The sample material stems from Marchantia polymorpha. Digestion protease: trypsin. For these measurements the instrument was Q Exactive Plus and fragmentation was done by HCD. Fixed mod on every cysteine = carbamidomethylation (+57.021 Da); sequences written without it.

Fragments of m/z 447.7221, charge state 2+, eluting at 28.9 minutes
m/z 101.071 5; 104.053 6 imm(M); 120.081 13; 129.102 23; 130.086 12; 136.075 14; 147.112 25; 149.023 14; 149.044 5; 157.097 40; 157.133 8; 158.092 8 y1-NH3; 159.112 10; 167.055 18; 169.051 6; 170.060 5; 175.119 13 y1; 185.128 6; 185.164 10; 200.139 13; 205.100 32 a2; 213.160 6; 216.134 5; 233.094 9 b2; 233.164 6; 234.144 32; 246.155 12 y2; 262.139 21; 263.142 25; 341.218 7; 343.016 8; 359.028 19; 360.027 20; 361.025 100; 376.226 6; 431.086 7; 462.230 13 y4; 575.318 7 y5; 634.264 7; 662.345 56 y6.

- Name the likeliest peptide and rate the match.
  TMSISEAR
Confidence: 0.99